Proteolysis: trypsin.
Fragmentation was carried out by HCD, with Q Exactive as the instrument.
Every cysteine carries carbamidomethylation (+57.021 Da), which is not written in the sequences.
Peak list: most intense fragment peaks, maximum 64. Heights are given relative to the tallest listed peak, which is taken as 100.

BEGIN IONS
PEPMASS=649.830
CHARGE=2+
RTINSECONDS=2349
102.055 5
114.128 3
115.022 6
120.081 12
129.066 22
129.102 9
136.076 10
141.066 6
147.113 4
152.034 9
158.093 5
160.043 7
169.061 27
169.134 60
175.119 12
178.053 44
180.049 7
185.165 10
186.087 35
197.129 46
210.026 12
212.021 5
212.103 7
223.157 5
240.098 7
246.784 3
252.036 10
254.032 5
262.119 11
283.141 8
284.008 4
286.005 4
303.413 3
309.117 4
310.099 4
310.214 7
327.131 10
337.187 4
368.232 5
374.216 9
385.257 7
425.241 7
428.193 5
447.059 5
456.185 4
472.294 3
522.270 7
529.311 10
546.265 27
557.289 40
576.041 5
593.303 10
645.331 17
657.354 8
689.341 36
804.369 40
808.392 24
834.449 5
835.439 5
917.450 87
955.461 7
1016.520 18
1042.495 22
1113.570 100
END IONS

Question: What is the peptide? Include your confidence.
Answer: GQPVLDCGSPIR
How sure: 99%

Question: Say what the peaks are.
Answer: 175.12 is y1 +R | 385.26 is y3 +PI | 472.29 is y4 +S | 529.31 is y5 +G | 689.34 is y6 +C | 804.37 is y7 +D | 917.45 is y8 +L | 1016.52 is y9 +V | 1113.57 is y10 +P | 557.29 is y10(2+) | 186.09 is b2 +GQ | 283.14 is b3 +P | 368.23 is y3-17 | 169.06 is b2-17 | 158.09 is a2 | 169.13 is PV-28 internal | 197.13 is PV internal | 310.21 is PVL internal | 425.24 is PVLD internal
Another precursor seems to contribute: EQSFYVGDAAGR, 2+, precursor 650.30. Ions: 374.22 is y4 | 546.27 is y6 | 645.33 is y7 | 808.39 is y8 | 955.46 is y9 | 1042.50 is y10